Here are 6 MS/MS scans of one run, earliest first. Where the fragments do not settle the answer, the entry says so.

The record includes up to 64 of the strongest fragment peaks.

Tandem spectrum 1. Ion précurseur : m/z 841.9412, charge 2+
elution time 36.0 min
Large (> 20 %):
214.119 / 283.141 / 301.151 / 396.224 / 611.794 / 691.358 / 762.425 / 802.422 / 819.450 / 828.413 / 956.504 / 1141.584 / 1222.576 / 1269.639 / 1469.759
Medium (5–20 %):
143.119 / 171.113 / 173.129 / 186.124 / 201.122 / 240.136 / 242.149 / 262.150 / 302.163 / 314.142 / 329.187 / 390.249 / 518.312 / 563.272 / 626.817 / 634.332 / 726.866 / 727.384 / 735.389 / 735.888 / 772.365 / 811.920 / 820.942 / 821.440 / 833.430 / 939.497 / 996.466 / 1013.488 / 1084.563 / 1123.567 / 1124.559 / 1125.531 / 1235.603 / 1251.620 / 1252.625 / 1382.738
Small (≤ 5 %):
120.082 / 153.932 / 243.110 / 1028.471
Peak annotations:
- y3, 390.249
- y4, 518.312
- y6, 762.425
- y7, 819.450
- y8, 956.504
- y9, 1084.563
- y10, 1141.584
- y11, 1269.639
- y12, 1382.738
- y13, 1469.759
- y13(2+), 735.389
- b2, 214.119
- b3, 301.151
- b7, 727.384
- y7-17, 802.422
- y8-17, 939.497
- y10-18, 1123.567
- y10-17, 1124.559
- y11-18, 1251.620
- y11-17, 1252.625
- y11-17(2+), 626.817
- y13-17(2+), 726.866
- b3-18, 283.141
- b4-18, 396.224
- a2, 186.124
- p-17(2+), 833.430
- int SL-28, 173.129
- int SL, 201.122
- int LQ, 242.149
- imm(F), 120.082
- y13(2+) 13C, 735.888
Sequence: (carb)-AVSLQGQHGPFQSRK
How sure: strong, 85%
Explained intensity: 75%

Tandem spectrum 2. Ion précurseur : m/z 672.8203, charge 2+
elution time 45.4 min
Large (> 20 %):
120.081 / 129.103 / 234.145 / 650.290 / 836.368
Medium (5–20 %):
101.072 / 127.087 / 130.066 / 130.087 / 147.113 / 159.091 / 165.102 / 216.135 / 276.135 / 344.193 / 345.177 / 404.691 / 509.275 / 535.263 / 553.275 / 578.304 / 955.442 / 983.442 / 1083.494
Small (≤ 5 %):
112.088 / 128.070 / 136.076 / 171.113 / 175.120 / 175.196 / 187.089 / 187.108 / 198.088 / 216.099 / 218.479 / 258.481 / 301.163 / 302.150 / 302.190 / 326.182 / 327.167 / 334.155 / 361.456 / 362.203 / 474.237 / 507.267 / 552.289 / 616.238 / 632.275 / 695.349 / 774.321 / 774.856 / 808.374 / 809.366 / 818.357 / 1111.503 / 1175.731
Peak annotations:
- y1, 147.113
- y2, 234.145
- y3, 362.203
- y4, 509.275
- y5, 695.349
- b2, 301.163
- b4, 535.263
- b5, 650.290
- b6, 836.368
- b7, 983.442
- b8, 1111.503
- y1-18, 129.103
- y1-17, 130.087
- y2-18, 216.135
- y3-18, 344.193
- y3-17, 345.177
- b5-18, 632.275
- b6-18, 818.357
- a4, 507.267
- a6, 808.374
- a7, 955.442
- int QS-18, 198.088
- int QS, 216.099
- int FQ, 276.135
- int WF, 334.155
- imm(Q), 101.072
- imm(R-17), 112.088
- imm(F), 120.081
- imm(W), 159.091
Sequence: (cam)-RSFSDWFQSK
How sure: moderate, 70%

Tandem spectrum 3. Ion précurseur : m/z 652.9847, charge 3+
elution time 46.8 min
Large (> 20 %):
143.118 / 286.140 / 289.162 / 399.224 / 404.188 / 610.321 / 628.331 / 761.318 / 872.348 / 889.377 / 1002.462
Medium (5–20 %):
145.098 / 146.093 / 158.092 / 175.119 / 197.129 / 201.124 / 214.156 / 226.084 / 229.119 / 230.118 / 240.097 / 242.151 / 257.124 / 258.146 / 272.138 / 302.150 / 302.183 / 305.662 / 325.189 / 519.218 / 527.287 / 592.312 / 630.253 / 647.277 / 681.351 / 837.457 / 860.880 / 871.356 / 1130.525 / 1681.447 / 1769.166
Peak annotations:
- y1, 175.119
- y2, 289.162
- y3, 404.188
- y4, 519.218
- y5, 647.277
- y6, 761.318
- y7, 889.377
- y8, 1002.462
- y9, 1130.525
- b2, 286.140
- b3, 399.224
- b4, 527.287
- b5, 628.331
- y1-17, 158.092
- y2-17, 272.138
- y5-17, 630.253
- y7-17, 872.348
- b5-18, 610.321
- a1, 143.118
- a2, 258.146
- int DL-28, 201.124
- int LQ-28, 214.156
- int DL, 229.119
- int LQ, 242.151
- int QQ, 257.124
Sequence: (cam)-IDLQTAQQLQNQDDNR
How sure: moderate, 70%

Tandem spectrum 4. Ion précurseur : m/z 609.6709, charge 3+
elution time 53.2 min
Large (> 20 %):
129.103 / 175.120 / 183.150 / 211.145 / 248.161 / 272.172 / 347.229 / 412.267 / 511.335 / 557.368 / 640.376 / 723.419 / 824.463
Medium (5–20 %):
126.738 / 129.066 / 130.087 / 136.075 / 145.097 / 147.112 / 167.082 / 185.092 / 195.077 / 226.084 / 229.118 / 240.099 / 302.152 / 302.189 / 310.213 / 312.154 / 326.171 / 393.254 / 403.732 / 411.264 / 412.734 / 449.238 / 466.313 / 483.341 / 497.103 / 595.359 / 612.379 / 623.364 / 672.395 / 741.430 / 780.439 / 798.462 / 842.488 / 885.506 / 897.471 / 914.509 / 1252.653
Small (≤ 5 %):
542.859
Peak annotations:
- y1, 147.112
- y2, 248.161
- y3, 347.229
- y5, 557.368
- y6, 672.395
- b3, 412.267
- b4, 511.335
- b5, 640.376
- b6, 741.430
- y1-18, 129.103
- y1-17, 130.087
- y8-17, 897.471
- y8-17(2+), 449.238
- b6-18, 723.419
- b7-18, 824.463
- b7-18(2+), 412.734
- a4, 483.341
- int PL-28, 183.150
- int PL, 211.145
- int VE, 229.118
- int PLV, 310.213
- int DPL, 326.171
- int PLVT, 411.264
Sequence: (carb)-RLVVETTANQDPLVTK
How sure: strong, 85%
Explained intensity: 67%

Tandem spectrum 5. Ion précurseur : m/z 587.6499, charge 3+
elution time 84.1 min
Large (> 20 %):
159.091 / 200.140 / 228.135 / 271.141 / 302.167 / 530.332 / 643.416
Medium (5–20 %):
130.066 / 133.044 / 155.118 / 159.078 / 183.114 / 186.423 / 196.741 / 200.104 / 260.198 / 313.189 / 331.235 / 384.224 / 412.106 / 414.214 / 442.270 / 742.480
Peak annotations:
- y2, 260.198
- y3, 331.235
- y5, 530.332
- y6, 643.416
- y7, 742.480
- b2, 228.135
- b3, 414.214
- y4-17, 442.270
- a2, 200.140
- int AQ, 200.104
- int AQA, 271.141
- int IAQ, 313.189
- int IAQA, 384.224
- imm(W), 159.091
Sequence: NLWSGFDAQVIAQALK
How sure: strong, 90%
Explained intensity: 73%

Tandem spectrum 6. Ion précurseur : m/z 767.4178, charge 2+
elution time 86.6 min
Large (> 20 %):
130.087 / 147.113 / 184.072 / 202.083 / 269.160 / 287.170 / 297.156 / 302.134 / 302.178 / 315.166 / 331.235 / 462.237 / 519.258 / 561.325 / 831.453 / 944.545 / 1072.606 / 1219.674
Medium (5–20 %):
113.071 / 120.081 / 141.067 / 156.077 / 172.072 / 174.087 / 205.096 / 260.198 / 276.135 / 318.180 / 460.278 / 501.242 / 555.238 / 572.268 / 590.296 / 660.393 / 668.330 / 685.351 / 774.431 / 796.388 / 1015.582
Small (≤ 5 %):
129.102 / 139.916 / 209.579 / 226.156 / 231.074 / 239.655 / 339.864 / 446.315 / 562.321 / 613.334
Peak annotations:
- y1, 147.113
- y2, 260.198
- y3, 331.235
- y4, 460.278
- y5, 561.325
- y6, 660.393
- y7, 774.431
- y8, 831.453
- y9, 944.545
- y10, 1015.582
- y11, 1072.606
- y12, 1219.674
- b2, 202.083
- b3, 315.166
- b4, 462.237
- b5, 519.258
- b6, 590.296
- y1-18, 129.102
- y1-17, 130.087
- b2-18, 184.072
- b3-18, 297.156
- b5-18, 501.242
- a2, 174.087
- a3, 287.170
- int GN, 172.072
- int FG, 205.096
- int FGA, 276.135
- int TEA, 302.134
- int IFG, 318.180
- imm(F), 120.081
Sequence: (carb)-GTIFGALGNVTEAIK
How sure: strong, 90%
Explained intensity: 80%

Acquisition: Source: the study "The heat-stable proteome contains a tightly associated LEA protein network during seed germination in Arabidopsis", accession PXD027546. Organism(s): Arabidopsis thaliana. Recorded for this sample: strain: Col-0; genotype: wild type; extract: heat-stable protein fraction. The peptides result from digestion with trypsin. Note that the data were acquired on Q Exactive HF with HCD fragmentation.